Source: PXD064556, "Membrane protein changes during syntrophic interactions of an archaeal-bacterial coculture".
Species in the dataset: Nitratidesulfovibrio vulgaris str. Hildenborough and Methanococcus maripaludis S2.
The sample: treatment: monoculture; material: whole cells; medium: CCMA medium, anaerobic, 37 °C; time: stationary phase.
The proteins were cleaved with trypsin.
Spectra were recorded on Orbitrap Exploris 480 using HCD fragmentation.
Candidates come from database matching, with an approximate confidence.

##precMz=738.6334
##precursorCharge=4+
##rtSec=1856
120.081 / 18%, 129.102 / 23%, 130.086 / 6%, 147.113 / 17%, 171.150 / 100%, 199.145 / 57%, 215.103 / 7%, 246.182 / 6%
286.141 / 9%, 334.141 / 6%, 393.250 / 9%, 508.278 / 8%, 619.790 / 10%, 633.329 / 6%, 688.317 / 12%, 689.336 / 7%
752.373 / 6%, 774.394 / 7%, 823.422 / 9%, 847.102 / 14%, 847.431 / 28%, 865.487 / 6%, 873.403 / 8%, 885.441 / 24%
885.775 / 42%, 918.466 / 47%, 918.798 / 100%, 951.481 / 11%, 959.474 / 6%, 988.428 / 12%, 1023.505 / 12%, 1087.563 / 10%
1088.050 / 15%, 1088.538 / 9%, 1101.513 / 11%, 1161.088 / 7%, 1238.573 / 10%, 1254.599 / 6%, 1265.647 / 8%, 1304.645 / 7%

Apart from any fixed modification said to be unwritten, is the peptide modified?
None.

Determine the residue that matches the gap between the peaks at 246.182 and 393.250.
Here the gap is 147.068, a match for phenylalanine (F) with its residue mass of 147.068.

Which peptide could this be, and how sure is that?
#1 VVVDAFFKENSLVKHHIDSYDDFVK, 99%

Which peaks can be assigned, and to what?
- immonium F, 120.081
- y1-H2O, 129.102
- y1-NH3, 130.086
- y1, 147.113
- a2, 171.150
- b2, 199.145
- internal-VD, 215.103
- y2, 246.182
- internal-VDA, 286.141
- internal-DAF, 334.141
- y3, 393.250
- y4, 508.278
- y10++, 619.790
- y11++, 688.317
- y12++, 752.373
- y19+++, 774.394
- y20+++, 823.422
- y21+++, 847.102
- y21+++ isotope, 847.431
- y7, 873.403
- y22+++, 885.441
- y22+++ isotope, 885.775
- y23+++, 918.466
- y23+++ isotope, 918.798
- y24+++, 951.481
- y8, 988.428
- y17++, 1023.505
- y18++, 1087.563
- y9, 1101.513
- y19++, 1161.088
- y10, 1238.573

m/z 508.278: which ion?
At m/z 508.278 the ion is y4, which denotes the last 4 residues (DFVK), charge 1+.

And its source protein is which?
DNA-directed RNA polymerase (rpoB2, Q6LXJ0, Methanococcus maripaludis), residues 5 to 29.

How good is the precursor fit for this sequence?
Taking 738.6289 as the calculated m/z, the error equals +6.1 ppm.

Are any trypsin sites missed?
Yes; the enzyme missed 2, after K8 and K14.